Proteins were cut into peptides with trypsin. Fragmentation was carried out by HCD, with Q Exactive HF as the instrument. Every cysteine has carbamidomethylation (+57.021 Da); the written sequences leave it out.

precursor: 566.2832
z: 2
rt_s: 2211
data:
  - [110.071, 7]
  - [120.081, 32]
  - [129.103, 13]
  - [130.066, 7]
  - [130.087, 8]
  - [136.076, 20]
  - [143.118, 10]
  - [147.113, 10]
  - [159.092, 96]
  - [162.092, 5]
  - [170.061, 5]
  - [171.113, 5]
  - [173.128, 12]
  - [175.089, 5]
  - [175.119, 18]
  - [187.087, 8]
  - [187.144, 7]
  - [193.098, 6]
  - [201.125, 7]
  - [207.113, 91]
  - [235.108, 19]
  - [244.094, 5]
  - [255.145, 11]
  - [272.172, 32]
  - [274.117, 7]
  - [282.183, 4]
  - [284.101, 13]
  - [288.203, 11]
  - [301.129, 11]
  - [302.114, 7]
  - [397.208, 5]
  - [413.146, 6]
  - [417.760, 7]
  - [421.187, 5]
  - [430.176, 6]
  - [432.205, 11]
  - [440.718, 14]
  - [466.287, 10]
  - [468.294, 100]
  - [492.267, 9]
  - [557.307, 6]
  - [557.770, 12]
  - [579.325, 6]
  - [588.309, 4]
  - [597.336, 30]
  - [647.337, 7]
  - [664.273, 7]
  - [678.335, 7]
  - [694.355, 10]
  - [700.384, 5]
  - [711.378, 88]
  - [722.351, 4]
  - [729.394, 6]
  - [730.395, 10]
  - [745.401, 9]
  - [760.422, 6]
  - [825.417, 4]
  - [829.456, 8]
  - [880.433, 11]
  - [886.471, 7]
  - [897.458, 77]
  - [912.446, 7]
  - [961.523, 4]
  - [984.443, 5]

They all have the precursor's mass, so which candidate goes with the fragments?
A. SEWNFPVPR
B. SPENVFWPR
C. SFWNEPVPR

Best fit: C
Matched ions (b and y): 5 for A, 2 for B and 9 for C.

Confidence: confident
Annotated peaks:
- 120.081: imm(F)
- 159.092: imm(W)
- 175.119: y1
- 207.113: a2
- 235.108: b2
- 244.094: int. NE
- 255.145: y2-NH3
- 272.172: y2
- 301.129: int. WN
- 421.187: b3
- 430.176: int. WNE
- 440.718: y7-NH3^2
- 468.294: y4
- 557.770: prec-NH3^2
- 579.325: y5-H2O
- 597.336: y5
- 664.273: b5
- 694.355: y6-NH3
- 711.378: y6
- 880.433: y7-NH3
- 897.458: y7